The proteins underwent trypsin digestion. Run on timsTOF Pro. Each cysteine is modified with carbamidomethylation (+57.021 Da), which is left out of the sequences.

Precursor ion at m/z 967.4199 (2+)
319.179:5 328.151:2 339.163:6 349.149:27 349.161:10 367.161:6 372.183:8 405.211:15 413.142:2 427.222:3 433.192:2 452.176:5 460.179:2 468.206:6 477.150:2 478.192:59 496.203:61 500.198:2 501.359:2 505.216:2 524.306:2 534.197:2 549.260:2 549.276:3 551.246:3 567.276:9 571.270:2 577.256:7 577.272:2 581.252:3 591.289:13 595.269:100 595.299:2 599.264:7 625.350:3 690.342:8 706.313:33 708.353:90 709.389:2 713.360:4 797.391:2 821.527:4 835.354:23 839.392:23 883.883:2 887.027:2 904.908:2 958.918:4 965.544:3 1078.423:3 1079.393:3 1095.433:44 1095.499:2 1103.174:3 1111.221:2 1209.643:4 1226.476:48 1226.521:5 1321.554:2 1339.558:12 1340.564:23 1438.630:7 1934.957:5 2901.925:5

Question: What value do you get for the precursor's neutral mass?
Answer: The calculation (m/z − 1.00728) × 2 returns 1932.825 Da.

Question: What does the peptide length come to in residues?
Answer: It has 17 residues.

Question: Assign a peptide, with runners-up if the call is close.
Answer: [-17.0265]-QGPTEVLMEMEDWSGNK
Assignment confidence: 0.99

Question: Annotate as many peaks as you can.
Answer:
* 328.15 = internal PTE
* 339.16 = a4
* 349.15 = b4-H2O
* 367.16 = b4
* 405.21 = y4
* 468.21 = a5
* 478.19 = b5-H2O
* 496.20 = b5
* 505.22 = internal LMEM
* 567.28 = a6
* 577.26 = b6-H2O
* 591.29 = y5
* 595.27 = b6
* 690.34 = b7-H2O
* 706.31 = y6
* 708.35 = b7
* 835.35 = y7
* 839.39 = b8
* 1095.43 = y9
* 1226.48 = y10
* 1321.55 = y11-H2O
* 1339.56 = y11
* 1438.63 = y12

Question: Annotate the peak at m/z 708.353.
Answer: At m/z 708.353 the ion is b7, which denotes the first 7 residues (QGPTEVL), charge 1+.

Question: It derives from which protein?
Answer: Fibrinogen C-terminal domain-containing protein (LOC118959894, A0A8K9XR37, Oncorhynchus mykiss), residues 330 to 346; number of other genes with the same peptide: 5.